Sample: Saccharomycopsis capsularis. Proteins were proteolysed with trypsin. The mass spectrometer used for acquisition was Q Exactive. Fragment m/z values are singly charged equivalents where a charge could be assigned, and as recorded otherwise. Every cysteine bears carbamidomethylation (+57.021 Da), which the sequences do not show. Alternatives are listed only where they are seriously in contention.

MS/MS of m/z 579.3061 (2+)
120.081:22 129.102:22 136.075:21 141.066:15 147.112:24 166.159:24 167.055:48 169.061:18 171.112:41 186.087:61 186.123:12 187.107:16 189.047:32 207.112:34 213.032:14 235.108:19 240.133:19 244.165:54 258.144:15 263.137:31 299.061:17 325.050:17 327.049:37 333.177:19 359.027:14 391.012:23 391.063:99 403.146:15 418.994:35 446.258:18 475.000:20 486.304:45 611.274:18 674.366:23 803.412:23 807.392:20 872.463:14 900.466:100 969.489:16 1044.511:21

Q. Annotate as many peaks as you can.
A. y1 +K 147.112, y3 +GQ(deam) 333.177, y4 +L 446.258, y6 +EV 674.366, y7 +E 803.412, y8 +P 900.466, y10 +GS 1044.511, b2 +IG 171.112, b3 +S 258.144, y1-H2O 129.102, y9-H2O 969.489, b3-H2O 240.133

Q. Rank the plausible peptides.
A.
- IGSPEEVLGQ(deam)K | confident, 98%

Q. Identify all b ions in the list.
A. b2 and b3.

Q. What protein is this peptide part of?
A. Homoaconitase, mitochondrial (DASC09_055310, A0AAV5QUF8, Saccharomycopsis crataegensis), residues 459 to 469.